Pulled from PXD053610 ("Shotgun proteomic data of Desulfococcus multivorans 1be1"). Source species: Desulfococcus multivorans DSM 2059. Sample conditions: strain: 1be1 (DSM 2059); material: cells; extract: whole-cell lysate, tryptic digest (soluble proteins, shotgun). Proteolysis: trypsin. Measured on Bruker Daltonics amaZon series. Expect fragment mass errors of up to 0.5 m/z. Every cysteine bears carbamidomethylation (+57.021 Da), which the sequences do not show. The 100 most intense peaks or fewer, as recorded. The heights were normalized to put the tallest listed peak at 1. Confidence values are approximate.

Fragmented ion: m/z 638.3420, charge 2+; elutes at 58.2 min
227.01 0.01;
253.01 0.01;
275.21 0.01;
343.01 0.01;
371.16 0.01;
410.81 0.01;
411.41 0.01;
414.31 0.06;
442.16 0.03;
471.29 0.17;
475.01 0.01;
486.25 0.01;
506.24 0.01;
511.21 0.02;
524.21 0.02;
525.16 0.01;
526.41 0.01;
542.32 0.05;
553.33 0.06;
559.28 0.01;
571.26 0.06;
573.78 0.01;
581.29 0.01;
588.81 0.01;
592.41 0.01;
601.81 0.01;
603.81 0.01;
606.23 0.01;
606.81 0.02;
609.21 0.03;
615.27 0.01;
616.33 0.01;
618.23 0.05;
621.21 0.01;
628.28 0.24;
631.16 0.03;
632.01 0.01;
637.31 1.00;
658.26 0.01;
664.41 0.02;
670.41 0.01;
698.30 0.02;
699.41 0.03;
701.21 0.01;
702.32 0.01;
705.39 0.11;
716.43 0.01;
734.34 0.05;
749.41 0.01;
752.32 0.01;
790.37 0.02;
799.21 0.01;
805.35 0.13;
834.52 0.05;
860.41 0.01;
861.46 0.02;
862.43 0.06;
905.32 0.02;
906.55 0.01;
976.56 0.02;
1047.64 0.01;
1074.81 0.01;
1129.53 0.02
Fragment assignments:
y4: 414.31
y5 +G: 471.29
y6 +A: 542.32
y7 +Y: 705.39
y8 +E: 834.52
y10 +AA: 976.56
y12++ +AE: 588.81
b4: 371.16
b5 +A: 442.16
b6 +E: 571.26
b7 +Y: 734.34
b8 +A: 805.35
b9 +G: 862.43
b12 +PGL: 1129.53
b7-H2O: 716.43
Best candidate: VAEAAEYAGPGLK
P(correct): 0.99
Elemental formula: C57H90N14O19; Precursor mass error: +14.7 ppm; Intensity explained: 31%; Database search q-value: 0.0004; From protein: Carbon monoxide dehydrogenase (dsmv_3152, S7USS9); Residues: 484-496; Organism: Desulfococcus multivorans; Neutral mass: 1274.669 Da; Residues the ladder does not order: A2-E3, P10-L12